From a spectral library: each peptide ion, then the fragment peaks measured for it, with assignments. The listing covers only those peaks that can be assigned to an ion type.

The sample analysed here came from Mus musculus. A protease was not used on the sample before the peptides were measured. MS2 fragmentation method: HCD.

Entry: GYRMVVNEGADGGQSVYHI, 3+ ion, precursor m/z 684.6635
101.0718 27 imm Q
102.0558 50 imm E
104.0537 13 imm M
110.0720 54 imm H
129.0665 24 int GA
132.1025 14 y1
136.0762 35 imm Y
159.0771 12 int EG-CO
173.0563 9 int DG
186.0880 15 int GQ
187.0720 21 int EG
214.1194 18 int VN
216.0987 19 int QS
226.0829 16 int NE-H2O
230.0779 23 int DGG
243.1094 10 int GGQ
244.0936 52 int NE
258.1096 9 int EGA
269.1617 100 y2
301.1153 17 int NEG
301.1305 33 int YH
343.1625 9 int VNE
358.1369 11 int DGGQ
377.1949 15 b3
432.2257 63 y3
475.2332 11 b8^2
487.2323 9 int SVYH
503.7444 11 b9^2
508.2361 9 b4
531.2943 18 y4
579.3098 21 a5
607.3038 46 b5
618.3267 67 y5
678.3790 18 a6
706.3727 83 b6
729.3599 10 y6-NH3
746.3860 13 y6
803.4089 27 y7
820.4160 57 b7
860.4286 68 y8
921.4648 12 a8
949.4589 31 b8
957.4457 12 y9-H2O
975.4558 77 y9
989.4563 10 b9-NH3
1006.4804 41 b9
1046.4924 19 y10
1049.5232 12 a10
1077.5183 20 b10
1103.5155 30 y11
1192.5483 11 b11
Confidence: secure, 99%

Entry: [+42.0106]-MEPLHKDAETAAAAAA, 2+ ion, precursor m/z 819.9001
102.0558 100 imm E
110.0720 8 imm H
143.0820 42 y2-H2O
146.0639 30 a1
161.0926 23 y2
174.0589 68 b1
214.1193 26 y3-H2O
226.1193 7 int TAA-H2O
232.1299 12 y3
244.1299 18 int TAA
284.1249 7 int AET-H2O
285.1566 15 y4-H2O
302.1353 7 int AET
303.1018 35 b2
303.1674 8 y4
315.1673 9 int KDA
316.1151 6 int DAE
400.1549 10 b3
588.7739 7 b10-H2O^2
597.7783 6 b10^2
598.2789 7 b10^2 13C
624.2909 29 b11-H2O^2
633.2969 33 b11^2
650.2984 12 b5
659.8105 49 b12-H2O^2
668.8158 71 b12^2
695.3288 47 b13-H2O^2
704.3342 77 b13^2
730.8475 18 b14-H2O^2
739.8527 43 b14^2
775.3718 12 b15^2
964.4561 9 b8
1093.5007 17 b9
1194.5502 6 b10
1265.5873 12 b11
1336.6230 16 b12
1407.6610 11 b13
Confidence: secure, 99%

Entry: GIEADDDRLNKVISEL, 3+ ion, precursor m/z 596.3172
102.0557 6 imm E
132.1024 7 y1
143.1185 100 a2
171.1133 28 b2
173.0927 3 int EA-CO
173.1291 1 int IS-CO
183.0770 2 int EA-H2O
183.1135 1 int IS-H2O
185.1655 2 int VI-CO
189.0875 4 int SE-CO
201.0875 2 int EA
201.1240 2 int IS
213.1604 1 int VI
217.0826 12 int SE
243.1347 8 y2-H2O
261.1451 2 y2
300.1562 4 b3
330.1668 3 y3-H2O
348.1776 4 y3
461.2622 2 y4
536.3309 1 y9^2
593.8448 2 y10^2
651.3579 3 y11^2
708.8721 5 y12^2
744.3908 13 y13^2
799.9066 6 y14-H2O^2
808.9120 22 y14^2
Confidence: secure, 99%